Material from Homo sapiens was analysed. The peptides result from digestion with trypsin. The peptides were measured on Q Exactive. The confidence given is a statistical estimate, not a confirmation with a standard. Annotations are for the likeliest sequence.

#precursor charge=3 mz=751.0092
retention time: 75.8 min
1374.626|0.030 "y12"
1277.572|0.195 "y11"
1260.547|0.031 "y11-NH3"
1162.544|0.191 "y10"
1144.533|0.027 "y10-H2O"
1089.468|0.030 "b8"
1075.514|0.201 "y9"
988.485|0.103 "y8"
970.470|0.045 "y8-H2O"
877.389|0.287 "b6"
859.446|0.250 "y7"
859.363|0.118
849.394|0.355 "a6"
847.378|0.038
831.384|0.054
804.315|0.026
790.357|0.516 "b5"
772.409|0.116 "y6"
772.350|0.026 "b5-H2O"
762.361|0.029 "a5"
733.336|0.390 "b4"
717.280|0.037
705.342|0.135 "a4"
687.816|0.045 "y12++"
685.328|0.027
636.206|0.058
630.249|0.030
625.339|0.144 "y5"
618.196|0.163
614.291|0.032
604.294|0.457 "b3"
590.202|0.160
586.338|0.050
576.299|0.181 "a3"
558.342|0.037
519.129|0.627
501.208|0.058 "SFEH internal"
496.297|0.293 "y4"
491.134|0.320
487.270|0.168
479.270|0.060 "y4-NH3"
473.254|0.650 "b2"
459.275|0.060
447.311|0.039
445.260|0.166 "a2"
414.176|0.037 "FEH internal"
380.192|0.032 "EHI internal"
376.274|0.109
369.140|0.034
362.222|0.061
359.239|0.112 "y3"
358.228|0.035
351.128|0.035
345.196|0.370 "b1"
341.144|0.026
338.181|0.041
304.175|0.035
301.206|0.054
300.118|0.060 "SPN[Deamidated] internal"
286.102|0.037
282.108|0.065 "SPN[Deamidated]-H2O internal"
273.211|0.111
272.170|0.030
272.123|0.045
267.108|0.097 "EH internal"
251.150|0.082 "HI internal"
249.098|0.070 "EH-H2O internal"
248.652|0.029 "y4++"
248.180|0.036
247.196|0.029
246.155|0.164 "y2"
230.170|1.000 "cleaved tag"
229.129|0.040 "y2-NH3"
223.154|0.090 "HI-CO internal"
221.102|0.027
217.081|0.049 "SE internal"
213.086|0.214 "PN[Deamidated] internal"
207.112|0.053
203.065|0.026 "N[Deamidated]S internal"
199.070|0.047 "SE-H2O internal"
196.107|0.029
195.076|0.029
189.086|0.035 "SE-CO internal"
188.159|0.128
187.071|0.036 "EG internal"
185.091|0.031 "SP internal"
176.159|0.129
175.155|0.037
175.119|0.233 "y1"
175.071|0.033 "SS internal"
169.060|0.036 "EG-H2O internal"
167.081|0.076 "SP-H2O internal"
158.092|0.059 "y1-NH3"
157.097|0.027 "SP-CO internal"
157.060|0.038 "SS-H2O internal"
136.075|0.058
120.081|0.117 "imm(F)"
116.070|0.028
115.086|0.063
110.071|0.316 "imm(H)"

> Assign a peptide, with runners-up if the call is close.
[TMT6plex]-DQMEGSPN[Deamidated]SSESFEHIAR, 0.99

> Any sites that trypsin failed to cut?
Zero missed sites.

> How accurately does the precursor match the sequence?
The m/z calculates to 751.0093, so the error is -0.2 ppm.

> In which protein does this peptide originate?
Protein PRRC2C (PRRC2C, Q9Y520), residues 774 to 791.

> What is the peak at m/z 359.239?
The signal at m/z 359.239 is annotated y3: the last 3 residues (IAR), charge 1+.